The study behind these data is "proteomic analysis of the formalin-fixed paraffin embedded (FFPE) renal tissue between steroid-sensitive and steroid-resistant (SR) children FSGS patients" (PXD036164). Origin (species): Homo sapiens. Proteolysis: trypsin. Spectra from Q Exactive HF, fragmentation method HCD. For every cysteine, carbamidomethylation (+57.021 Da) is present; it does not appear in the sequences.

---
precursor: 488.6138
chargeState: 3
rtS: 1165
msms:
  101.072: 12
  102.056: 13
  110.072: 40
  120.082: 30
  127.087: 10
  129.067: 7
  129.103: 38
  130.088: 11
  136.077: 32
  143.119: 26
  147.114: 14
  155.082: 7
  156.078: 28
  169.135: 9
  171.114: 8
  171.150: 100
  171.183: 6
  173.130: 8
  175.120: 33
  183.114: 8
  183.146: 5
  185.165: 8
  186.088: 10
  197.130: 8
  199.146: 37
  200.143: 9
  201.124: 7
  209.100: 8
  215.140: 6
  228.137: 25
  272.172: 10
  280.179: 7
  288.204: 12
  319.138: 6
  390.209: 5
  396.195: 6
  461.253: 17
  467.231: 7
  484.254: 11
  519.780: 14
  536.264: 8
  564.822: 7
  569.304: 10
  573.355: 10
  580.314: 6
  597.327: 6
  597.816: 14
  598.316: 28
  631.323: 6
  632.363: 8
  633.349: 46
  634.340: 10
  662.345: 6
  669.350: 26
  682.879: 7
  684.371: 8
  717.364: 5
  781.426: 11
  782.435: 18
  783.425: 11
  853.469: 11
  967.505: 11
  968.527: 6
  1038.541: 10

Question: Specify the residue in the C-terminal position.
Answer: That is histidine (H).

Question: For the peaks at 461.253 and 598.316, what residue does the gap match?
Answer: It works out to 137.063, which fits histidine (H) (residue mass 137.059).

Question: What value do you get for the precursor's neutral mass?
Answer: A neutral mass of 1462.820 Da follows from (m/z − 1.00728) × 3.

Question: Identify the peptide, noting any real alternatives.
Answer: VVAGVANALAHK[Methyl]YH
Reliability: fairly confident

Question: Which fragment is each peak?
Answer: 156.078 [y1 +H], 319.138 [y2 +Y], 461.253 [y3 +K[Methyl]], 598.316 [y4 +H], 669.350 [y5 +A], 782.435 [y6 +L], 853.469 [y7 +A], 967.505 [y8 +N], 484.254 [y8(2+)], 1038.541 [y9 +A], 519.780 [y9(2+)], 569.304 [y10(2+) +V], 597.816 [y11(2+) +G], 633.349 [y12(2+) +A], 682.879 [y13(2+) +V], 199.146 [b2 +VV], 564.822 [b12-NH3(2+)], 171.150 [a2], 101.072 [int. AG-CO], 129.067 [int. AG], 143.119 [int. VA-CO], 171.114 [int. VA], 186.088 [int. AN], 228.137 [int. VAG], 280.179 [int. HK[Methyl]], 110.072 [immonium H], 136.077 [immonium Y]

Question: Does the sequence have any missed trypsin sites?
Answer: No, none.